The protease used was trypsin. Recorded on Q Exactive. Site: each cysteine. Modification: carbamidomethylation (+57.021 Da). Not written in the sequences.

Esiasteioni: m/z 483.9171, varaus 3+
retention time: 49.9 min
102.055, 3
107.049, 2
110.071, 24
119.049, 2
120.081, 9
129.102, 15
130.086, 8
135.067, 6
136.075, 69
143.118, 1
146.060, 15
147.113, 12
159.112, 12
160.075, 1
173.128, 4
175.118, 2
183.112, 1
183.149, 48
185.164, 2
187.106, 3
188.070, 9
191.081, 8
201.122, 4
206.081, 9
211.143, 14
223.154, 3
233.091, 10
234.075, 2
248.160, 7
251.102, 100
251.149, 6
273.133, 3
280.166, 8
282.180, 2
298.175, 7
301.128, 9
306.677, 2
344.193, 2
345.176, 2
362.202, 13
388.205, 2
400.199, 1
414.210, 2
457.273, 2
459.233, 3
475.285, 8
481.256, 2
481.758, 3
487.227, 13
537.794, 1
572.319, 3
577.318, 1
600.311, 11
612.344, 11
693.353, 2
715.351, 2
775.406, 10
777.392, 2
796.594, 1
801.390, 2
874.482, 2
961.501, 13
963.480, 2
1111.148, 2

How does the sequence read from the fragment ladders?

The precursor ion (m/z 483.9171, charge 3+) has a neutral mass of 1448.729 Da.

y ions, from the C-terminus, starting at water plus a proton (19.018):
y1 147.113: +128.095 = K
y2 248.160: +101.047 = T
y3 362.202: +114.042 = N
y4 475.285: +113.083 = L/I
y5 612.344: +137.059 = H
y6 775.406: +163.062 = Y
y7 874.482: +99.076 = V
y8 961.501: +87.019 = S
From the last y ion up to MH+: 488.24 = a gap of unknown composition

These singly charged ions give only part of the sequence: {488.24}SVYHLNTK. Mass does not tell L from I, so L stands for either.

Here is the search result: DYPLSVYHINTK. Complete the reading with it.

DYPL weighs 488.227, for the gap of 488.24.
Whole peptide: calculated 1448.730 Da, measured 1448.729.

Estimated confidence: very high
Peak labels: {"imm. H": 110.071, "y1-18": 129.102, "y1-17": 130.086, "imm. Y": 136.075, "y1": 147.113, "int(SV-28)": 159.112, "int(LS-28)": 173.128, "int(LS-18)": 183.112, "int(PL-28)": 183.149, "int(SV)": 187.106, "int(LS)": 201.122, "int(PL)": 211.143, "int(HI-28)": 223.154, "y2": 248.160, "a2": 251.102, "int(HI)": 251.149, "int(YH-28)": 273.133, "int(PLS-18)": 280.166, "int(PLS)": 298.175, "int(YH)": 301.128, "y5^2": 306.677, "y3-18": 344.193, "y3-17": 345.176, "y3": 362.202, "y6^2": 388.205, "int(VYH)": 400.199, "int(YHI)": 414.210, "y4-18": 457.273, "y4": 475.285, "y8^2": 481.256, "int(SVYH)": 487.227, "y9^2": 537.794, "y10-18^2": 577.318, "y5": 612.344, "y6": 775.406, "y7": 874.482, "y8": 961.501}